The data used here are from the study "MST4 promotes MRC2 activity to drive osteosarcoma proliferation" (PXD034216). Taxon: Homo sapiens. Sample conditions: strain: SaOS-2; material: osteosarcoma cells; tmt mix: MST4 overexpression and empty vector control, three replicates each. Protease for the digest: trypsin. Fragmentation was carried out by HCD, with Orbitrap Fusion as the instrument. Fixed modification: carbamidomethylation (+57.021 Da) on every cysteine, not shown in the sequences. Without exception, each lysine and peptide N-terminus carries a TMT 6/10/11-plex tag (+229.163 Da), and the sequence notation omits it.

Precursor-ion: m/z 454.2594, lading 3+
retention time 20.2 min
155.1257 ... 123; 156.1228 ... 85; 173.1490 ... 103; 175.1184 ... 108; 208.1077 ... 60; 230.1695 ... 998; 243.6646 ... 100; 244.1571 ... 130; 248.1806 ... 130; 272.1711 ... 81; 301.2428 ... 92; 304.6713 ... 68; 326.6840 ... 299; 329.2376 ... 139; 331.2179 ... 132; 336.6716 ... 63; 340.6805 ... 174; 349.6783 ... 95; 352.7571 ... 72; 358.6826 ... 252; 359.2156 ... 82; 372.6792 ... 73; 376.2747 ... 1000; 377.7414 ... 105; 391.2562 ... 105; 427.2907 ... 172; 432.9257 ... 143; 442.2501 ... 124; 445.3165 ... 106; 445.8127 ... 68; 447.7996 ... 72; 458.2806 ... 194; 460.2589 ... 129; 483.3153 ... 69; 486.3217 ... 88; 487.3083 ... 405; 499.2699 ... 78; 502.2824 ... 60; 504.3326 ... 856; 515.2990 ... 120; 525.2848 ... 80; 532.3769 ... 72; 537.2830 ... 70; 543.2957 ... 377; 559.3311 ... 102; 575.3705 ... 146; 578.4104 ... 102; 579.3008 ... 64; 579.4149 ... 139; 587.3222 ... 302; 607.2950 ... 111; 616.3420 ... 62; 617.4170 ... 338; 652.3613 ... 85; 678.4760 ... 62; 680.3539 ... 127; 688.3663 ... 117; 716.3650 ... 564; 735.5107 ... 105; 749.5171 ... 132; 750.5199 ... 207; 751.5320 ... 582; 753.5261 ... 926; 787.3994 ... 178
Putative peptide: EM(ox)THLQK
Match probability: 75%
Other candidates: ETM(ox)HLQK, probability 20%
These differ by one swap of neighbours.
Measured neutral mass: 1359.756 Da
Ion assignments (first sequence):
mz,ion
376.27,y1
504.33,y2
617.42,y3
377.74,y4(2+)
359.22,b1
607.30,b3
372.68,b4(2+)
486.32,y2-H2O
487.31,y2-NH3
244.16,y2-NH3(2+)
442.25,b2-CH4SO
543.30,b3-CH4SO
680.35,b4-CH4SO
331.22,a1
579.30,a3
432.93,precursor-CH4SO(3+)
230.17,intact tag